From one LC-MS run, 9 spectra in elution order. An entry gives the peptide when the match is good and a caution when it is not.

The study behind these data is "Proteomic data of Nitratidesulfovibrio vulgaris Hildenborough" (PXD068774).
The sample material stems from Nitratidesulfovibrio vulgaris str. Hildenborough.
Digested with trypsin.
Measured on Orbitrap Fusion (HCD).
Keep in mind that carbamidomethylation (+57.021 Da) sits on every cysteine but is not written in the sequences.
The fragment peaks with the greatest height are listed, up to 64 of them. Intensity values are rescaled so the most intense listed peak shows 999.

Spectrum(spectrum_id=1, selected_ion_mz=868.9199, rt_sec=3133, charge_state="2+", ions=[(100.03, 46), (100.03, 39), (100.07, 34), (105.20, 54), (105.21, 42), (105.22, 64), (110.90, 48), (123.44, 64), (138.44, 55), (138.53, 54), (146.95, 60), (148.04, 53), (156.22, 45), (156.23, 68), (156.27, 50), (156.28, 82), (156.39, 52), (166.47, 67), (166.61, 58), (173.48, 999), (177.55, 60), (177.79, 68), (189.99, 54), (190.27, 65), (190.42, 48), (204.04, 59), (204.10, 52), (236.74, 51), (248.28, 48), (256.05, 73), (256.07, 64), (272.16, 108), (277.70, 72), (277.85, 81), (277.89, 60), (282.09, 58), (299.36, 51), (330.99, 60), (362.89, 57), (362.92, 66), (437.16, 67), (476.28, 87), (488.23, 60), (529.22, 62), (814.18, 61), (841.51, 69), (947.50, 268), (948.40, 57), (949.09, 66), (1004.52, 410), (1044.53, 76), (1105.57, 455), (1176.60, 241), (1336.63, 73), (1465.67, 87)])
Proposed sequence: SAIECATGPTCISLTR - 90%
Share of listed intensity explained: 32% | Backbone bonds with an ion: 7 of 15 | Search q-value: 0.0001
Fragment annotation: 476.28 -> y_4 | 947.50 -> y_8 | 1004.52 -> y_9 | 1105.57 -> y_10 | 1176.60 -> y_11 | 1336.63 -> y_12 | 1465.67 -> y_13 | 272.16 -> b_3

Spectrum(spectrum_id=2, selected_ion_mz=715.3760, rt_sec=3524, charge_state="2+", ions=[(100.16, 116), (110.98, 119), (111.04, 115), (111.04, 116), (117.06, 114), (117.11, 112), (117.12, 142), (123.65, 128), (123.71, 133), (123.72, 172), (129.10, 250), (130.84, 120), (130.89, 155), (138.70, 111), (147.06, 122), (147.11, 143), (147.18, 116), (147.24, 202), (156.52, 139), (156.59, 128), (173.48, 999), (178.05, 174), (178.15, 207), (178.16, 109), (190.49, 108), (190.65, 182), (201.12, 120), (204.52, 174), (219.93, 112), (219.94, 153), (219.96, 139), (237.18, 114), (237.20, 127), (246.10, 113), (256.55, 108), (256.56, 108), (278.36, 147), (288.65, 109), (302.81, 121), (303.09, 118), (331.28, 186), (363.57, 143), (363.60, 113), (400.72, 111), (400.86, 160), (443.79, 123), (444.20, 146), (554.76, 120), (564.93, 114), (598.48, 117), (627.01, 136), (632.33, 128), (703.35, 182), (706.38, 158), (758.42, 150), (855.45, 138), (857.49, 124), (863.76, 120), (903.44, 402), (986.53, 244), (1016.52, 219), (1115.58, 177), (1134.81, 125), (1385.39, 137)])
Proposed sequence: KGEVLAEAGAPMTR - 90%
Share of listed intensity explained: 14% | Backbone bonds with an ion: 6 of 13 | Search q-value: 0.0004
Fragment annotation: 632.33 -> y_6 | 703.35 -> y_7 | 903.44 -> y_9 | 1016.52 -> y_10 | 1115.58 -> y_11 | 855.45 -> b_9 | 706.38 -> prec-18^2

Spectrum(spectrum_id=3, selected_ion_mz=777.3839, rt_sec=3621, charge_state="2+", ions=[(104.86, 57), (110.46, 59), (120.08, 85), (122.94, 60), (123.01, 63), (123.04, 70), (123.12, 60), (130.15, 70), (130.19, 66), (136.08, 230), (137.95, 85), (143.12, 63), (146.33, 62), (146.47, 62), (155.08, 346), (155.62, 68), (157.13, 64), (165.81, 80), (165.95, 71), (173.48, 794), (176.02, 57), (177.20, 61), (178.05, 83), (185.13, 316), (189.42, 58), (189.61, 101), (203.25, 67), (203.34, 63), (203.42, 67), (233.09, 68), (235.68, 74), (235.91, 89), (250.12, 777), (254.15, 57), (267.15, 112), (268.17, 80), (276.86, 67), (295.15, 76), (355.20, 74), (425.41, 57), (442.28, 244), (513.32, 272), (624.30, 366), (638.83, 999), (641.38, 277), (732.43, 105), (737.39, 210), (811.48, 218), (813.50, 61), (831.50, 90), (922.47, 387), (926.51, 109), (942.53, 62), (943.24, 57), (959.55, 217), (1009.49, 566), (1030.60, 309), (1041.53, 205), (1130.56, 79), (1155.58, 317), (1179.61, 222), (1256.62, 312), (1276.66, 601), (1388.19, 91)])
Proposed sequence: NYPGLSGQISFNEK - 90%
Share of listed intensity explained: 41% | Backbone bonds with an ion: 6 of 13 | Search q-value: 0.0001
Fragment annotation: 624.30 -> y_5 | 737.39 -> y_6 | 922.47 -> y_8 | 1009.49 -> y_9 | 1179.61 -> y_11 | 1276.66 -> y_12 | 638.83 -> y_12^2 | 250.12 -> a_2 | 268.17 -> PGL internal | 355.20 -> PGLS internal | 120.08 -> Imm-F | 136.08 -> Imm-Y
Further peaks fit a co-eluting peptide: FFTQAQVTAVKGEK, charge 2, m/z 777.42; its peaks: 295.15 -> b_2 | 732.43 -> y_7 | 831.50 -> y_8 | 959.55 -> y_9 | 1030.60 -> y_10

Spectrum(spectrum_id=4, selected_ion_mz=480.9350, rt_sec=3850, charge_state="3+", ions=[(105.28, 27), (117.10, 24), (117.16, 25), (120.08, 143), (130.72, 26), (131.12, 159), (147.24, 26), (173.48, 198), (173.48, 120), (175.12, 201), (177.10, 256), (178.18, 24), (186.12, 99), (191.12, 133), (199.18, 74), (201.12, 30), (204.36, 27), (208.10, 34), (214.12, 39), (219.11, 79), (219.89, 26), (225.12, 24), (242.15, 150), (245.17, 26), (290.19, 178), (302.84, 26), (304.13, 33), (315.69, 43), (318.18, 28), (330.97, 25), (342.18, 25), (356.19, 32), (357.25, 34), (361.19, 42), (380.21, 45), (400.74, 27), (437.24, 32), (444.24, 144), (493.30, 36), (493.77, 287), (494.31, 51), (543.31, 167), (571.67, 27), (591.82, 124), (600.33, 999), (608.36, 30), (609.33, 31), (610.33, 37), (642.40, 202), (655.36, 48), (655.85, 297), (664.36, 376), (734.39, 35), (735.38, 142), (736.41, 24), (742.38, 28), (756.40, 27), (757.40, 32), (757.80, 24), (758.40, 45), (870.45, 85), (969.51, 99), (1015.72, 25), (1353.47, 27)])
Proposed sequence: IQNVVQELRGER - 99%
Share of listed intensity explained: 56% | Backbone bonds with an ion: 9 of 11 | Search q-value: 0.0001
Fragment annotation: 175.12 -> y_1 | 361.19 -> y_3 | 315.69 -> y_5^2 | 380.21 -> y_6^2 | 444.24 -> y_7^2 | 493.77 -> y_8^2 | 543.31 -> y_9^2 | 600.33 -> y_10^2 | 664.36 -> y_11^2 | 242.15 -> b_2 | 356.19 -> b_3 | 870.45 -> y_7-17 | 969.51 -> y_8-17 | 591.82 -> y_10-17^2 | 655.36 -> y_11-18^2 | 655.85 -> y_11-17^2 | 225.12 -> b_2-17 | 186.12 -> NV-28 internal | 214.12 -> NV internal | 342.18 -> QNV internal
Further peaks fit a co-eluting peptide: AFVEEEGAGGHPIK, charge 3, m/z 480.91; its peaks: 219.11 -> b_2 | 318.18 -> b_3 | 357.25 -> y_3 | 608.36 -> y_6 | 736.41 -> y_8

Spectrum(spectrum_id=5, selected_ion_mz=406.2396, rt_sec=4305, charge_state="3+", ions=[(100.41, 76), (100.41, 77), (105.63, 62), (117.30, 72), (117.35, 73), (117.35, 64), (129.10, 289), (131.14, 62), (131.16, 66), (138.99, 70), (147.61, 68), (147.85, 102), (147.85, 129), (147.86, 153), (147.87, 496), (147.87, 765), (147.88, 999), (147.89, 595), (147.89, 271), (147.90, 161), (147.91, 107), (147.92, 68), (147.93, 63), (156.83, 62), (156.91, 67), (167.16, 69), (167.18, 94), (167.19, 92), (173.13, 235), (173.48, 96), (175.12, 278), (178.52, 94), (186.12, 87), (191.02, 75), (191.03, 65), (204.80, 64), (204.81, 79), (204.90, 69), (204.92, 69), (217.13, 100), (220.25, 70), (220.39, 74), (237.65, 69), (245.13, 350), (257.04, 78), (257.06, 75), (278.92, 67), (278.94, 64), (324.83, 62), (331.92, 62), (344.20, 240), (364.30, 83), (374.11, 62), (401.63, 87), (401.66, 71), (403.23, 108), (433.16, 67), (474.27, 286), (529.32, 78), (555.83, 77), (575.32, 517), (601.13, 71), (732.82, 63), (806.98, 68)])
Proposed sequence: GKPFVITAVER - 90%
Share of listed intensity explained: 14% | Backbone bonds with an ion: 6 of 10 | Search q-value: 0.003
Fragment annotation: 175.12 -> y_1 | 403.23 -> y_3 | 474.27 -> y_4 | 575.32 -> y_5 | 186.12 -> b_2 | 529.32 -> b_5

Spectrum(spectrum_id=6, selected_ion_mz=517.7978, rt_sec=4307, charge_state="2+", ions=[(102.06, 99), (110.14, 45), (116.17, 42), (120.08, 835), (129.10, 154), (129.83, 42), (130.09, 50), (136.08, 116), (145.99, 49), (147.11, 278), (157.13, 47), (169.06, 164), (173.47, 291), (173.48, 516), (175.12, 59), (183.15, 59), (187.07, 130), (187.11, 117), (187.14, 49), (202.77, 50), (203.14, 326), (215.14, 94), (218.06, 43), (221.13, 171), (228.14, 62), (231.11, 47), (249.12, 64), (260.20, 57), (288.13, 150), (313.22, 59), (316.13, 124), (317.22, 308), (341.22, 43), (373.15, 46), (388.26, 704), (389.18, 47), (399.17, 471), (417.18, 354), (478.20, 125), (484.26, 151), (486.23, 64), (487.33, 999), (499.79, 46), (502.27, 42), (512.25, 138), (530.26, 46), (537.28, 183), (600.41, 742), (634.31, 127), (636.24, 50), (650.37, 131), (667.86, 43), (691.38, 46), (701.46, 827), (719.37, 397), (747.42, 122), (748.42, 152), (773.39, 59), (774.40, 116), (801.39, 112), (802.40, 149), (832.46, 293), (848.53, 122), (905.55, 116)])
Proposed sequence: EGFTLVAGLK - 99%
Share of listed intensity explained: 56% | Backbone bonds with an ion: 9 of 9 | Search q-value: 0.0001
Fragment annotation: 147.11 -> y_1 | 260.20 -> y_2 | 317.22 -> y_3 | 388.26 -> y_4 | 487.33 -> y_5 | 600.41 -> y_6 | 701.46 -> y_7 | 848.53 -> y_8 | 905.55 -> y_9 | 187.07 -> b_2 | 129.10 -> y_1-18 | 130.09 -> y_1-17 | 169.06 -> b_2-18 | 316.13 -> b_3-18 | 417.18 -> b_4-18 | 530.26 -> b_5-18 | 102.06 -> a_1 | 187.14 -> TL-28 internal | 215.14 -> TL internal | 221.13 -> FT-28 internal | 228.14 -> VAG internal | 231.11 -> FT-18 internal | 249.12 -> FT internal | 341.22 -> LVAG internal | 120.08 -> Imm-F
Further peaks fit a co-eluting peptide: DVDRFPAPLQAYR, charge 3, m/z 516.60; its peaks: 175.12 -> y_1 | 486.23 -> b_4 | 537.28 -> y_4 | 650.37 -> y_5 | 747.42 -> y_6 | 801.39 -> b_7

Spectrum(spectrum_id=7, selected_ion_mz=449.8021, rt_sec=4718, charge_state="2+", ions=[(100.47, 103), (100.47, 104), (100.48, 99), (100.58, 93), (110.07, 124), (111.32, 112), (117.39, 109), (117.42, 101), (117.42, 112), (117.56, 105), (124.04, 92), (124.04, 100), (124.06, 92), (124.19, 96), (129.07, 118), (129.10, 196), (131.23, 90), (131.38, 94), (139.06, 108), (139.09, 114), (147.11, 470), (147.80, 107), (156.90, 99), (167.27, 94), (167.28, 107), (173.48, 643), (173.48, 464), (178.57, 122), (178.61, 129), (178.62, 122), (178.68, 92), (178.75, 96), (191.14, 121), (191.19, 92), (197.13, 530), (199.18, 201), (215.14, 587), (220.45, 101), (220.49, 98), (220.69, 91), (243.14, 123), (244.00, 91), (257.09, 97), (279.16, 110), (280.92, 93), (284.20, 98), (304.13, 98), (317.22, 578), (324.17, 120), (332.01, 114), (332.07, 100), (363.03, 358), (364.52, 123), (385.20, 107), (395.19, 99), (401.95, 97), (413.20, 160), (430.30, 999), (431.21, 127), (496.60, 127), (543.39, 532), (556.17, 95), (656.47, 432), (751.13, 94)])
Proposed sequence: ELLIIGLK - 99%
Share of listed intensity explained: 35% | Backbone bonds with an ion: 5 of 7 | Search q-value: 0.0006
Fragment annotation: 147.11 -> y_1 | 317.22 -> y_3 | 430.30 -> y_4 | 543.39 -> y_5 | 656.47 -> y_6 | 243.14 -> b_2 | 129.10 -> y_1-18 | 215.14 -> a_2 | 284.20 -> IIG internal

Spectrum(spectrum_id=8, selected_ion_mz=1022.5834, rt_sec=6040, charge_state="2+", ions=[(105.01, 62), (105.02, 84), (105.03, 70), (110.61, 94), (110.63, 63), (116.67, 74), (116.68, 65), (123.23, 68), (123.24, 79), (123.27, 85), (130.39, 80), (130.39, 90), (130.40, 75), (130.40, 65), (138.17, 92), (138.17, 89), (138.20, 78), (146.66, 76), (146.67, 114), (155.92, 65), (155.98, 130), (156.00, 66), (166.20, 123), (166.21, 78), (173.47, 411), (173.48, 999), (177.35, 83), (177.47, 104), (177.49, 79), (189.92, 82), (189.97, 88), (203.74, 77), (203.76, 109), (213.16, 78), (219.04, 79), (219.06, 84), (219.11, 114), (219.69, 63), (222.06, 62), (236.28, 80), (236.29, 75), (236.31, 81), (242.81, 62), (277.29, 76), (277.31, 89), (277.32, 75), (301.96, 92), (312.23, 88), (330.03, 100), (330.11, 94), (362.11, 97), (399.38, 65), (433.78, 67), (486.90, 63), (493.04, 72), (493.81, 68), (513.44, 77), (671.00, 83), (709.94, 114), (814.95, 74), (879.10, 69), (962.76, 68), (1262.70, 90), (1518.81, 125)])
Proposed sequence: LVVLTPEPTSLTDAYALIK - 60%
Fragment annotation: 1518.81 -> y_14 | 213.16 -> b_2 | 312.23 -> b_3

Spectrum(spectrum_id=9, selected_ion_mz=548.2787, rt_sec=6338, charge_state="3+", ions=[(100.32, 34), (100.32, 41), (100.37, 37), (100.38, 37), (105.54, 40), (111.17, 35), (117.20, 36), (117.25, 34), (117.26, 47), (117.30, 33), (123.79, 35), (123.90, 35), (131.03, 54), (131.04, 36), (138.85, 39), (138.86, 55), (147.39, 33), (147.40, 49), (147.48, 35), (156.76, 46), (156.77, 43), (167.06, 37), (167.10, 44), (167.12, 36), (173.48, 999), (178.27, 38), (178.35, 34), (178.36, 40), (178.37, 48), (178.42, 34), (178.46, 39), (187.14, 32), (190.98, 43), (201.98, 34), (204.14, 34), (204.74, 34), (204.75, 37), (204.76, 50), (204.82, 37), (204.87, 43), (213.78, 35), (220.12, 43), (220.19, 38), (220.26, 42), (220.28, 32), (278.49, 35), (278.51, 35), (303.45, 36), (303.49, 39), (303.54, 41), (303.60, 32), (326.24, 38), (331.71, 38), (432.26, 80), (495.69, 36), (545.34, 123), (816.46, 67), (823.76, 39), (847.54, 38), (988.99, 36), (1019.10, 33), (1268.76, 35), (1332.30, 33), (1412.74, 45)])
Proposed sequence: VHSECLTGDVLGSLR - 60%
Fragment annotation: 432.26 -> y_4 | 545.34 -> y_5 | 816.46 -> y_8